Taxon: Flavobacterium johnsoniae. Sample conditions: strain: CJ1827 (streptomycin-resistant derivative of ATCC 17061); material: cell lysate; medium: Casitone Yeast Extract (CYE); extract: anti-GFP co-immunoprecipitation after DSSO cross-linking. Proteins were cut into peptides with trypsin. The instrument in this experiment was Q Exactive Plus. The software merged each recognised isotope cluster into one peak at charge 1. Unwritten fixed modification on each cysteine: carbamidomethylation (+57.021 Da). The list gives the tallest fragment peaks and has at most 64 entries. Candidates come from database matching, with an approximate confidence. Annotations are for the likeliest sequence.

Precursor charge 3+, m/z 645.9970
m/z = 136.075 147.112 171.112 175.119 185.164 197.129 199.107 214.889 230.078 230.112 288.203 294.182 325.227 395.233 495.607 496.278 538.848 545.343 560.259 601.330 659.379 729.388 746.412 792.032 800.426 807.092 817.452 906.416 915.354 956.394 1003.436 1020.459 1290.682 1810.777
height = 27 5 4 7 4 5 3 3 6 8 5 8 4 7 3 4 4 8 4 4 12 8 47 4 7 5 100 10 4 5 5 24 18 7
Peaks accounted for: 175.119 -> y1+ +R | 288.203 -> y2+ +L | 545.343 -> y5+ +SGI | 659.379 -> y6+ +N | 746.412 -> y7+ +S | 817.452 -> y8+ +A | 199.107 -> b2+ +PT | 906.416 -> b9+ | 1020.459 -> b10+ +N | 729.388 -> y7-NH3+ | 800.426 -> y8-NH3+ | 294.182 -> b3-H2O+ | 395.233 -> b4-H2O+ | 496.278 -> b5-H2O+ | 1003.436 -> b10-NH3+ | 171.112 -> a2+ | 230.078 -> internal-DN | 136.075 -> immonium Y
Rank 1: PTLTTYGGDNVASNSGILR (99%)
PTMs: none; Chemical formula: C82H134N24O30; Calculated mass: 1934.9698 Da; Peptide ends: one end was not made by the enzyme